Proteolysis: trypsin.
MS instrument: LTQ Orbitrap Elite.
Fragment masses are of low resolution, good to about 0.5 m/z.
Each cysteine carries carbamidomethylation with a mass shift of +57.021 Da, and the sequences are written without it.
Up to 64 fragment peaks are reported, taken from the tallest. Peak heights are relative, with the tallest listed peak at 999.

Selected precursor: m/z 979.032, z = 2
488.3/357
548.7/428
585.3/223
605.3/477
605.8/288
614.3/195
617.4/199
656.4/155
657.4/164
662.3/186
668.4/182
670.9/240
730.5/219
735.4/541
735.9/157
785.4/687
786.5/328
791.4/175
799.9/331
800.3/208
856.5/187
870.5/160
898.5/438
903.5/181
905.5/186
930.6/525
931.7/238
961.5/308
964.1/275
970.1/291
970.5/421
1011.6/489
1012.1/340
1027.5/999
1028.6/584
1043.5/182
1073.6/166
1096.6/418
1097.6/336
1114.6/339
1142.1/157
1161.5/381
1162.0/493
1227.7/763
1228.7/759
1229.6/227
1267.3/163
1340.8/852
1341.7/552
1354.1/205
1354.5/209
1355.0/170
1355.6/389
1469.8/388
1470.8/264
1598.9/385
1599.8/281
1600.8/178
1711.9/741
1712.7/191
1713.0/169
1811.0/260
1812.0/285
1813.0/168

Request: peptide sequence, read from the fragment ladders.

At charge 2+, a precursor m/z of 979.032 gives a neutral mass of 1956.049 Da.

y fragments, read from the C-terminus, starting with one water and one proton (19.018):
y(n) 488.3: +469.3 = an unread stretch
y(n) 617.4: +129.1 = E
y(n) 730.5: +113.1 = L/I
y(n) 930.6: +200.1 = a gap (could be A + E, or L/I + S, or T + V, in either order)
Whole peptide (MH+) minus the last y ion: 1026.5 = an unread stretch

b-ion series, N-terminus onward, starting at 1.007 (a proton):
b(n) 585.3: +584.3 = an unread stretch
b(n) 656.4: +71.1 = A
b(n) 785.4: +129.0 = E
b(n) 898.5: +113.1 = L/I
b(n) 1027.5: +129.0 = E
b(n) 1114.6: +87.1 = S
b(n) 1227.7: +113.1 = L/I
b(n) 1340.8: +113.1 = L/I
b(n) 1469.8: +129.0 = E
b(n) 1598.9: +129.1 = E
b(n) 1711.9: +113.0 = L/I
b(n) 1811.0: +99.1 = V
Step from the last b ion to MH+ less water: 128.0 = K/Q

From these steps alone: (584.3 Da)AELESLLEELV(K/Q). Any L could be I.

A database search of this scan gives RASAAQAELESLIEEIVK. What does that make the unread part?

584.3: RASAAQ, 584.303 by calculation
Peptide mass: 1956.053 Da (calculated).

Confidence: near certain, 99%
Annotated peaks:
* 488.3 = y4
* 585.3 = b6
* 614.3 = b12²⁺
* 617.4 = y5
* 656.4 = b7
* 670.9 = b13²⁺
* 730.5 = y6
* 735.4 = b14²⁺
* 785.4 = b8
* 786.5 = b8 iso1
* 799.9 = b15²⁺
* 856.5 = b16²⁺ or y16-H2O²⁺
* 898.5 = b9
* 930.6 = y8
* 931.7 = y8 iso1
* 970.1 = prec-H2O²⁺
* 1027.5 = b10
* 1028.6 = b10 iso1
* 1096.6 = b11-H2O
* 1097.6 = b11-H2O iso1
* 1114.6 = b11
* 1227.7 = b12
* 1340.8 = b13
* 1341.7 = b13 iso1
* 1469.8 = b14
* 1470.8 = b14 iso1
* 1598.9 = b15
* 1599.8 = b15 iso1
* 1711.9 = b16
* 1712.7 = b16 iso1
* 1811.0 = b17
* 1812.0 = b17 iso1